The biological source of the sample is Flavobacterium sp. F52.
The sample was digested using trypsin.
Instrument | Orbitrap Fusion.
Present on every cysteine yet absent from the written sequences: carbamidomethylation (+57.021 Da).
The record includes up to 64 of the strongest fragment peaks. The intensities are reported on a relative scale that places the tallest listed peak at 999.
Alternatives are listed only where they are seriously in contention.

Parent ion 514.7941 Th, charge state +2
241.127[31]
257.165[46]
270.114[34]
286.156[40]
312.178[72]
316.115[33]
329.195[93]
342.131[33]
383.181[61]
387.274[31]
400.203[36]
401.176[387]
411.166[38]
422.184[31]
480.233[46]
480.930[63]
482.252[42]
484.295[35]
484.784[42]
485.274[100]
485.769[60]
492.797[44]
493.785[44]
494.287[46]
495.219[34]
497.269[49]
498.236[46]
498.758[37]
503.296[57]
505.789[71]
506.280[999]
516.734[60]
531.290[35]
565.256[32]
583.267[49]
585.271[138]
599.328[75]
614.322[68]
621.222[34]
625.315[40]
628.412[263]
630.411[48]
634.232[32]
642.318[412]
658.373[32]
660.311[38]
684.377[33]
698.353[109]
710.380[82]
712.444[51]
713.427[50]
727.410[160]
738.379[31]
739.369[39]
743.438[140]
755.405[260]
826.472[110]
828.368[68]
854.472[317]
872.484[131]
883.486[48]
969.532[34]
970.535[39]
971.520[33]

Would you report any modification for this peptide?
No reportable modification.

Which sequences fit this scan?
{"REDLQIVR": "confident"}

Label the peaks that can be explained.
{"y3": 387.27, "y5": 628.41, "y6": 743.44, "y7": 872.48, "b2": 286.16, "b3": 401.18, "b5": 642.32, "b6": 755.41, "b7": 854.47, "y2-NH3": 257.17, "b6-NH3": 738.38, "a5": 614.32, "a6": 727.41, "a7": 826.47, "p-H2O++": 505.79, "p-NH3++": 506.28}

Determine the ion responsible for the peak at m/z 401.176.
The annotation at m/z 401.176 is b3, which stands for the first 3 residues (RED), charge 1+.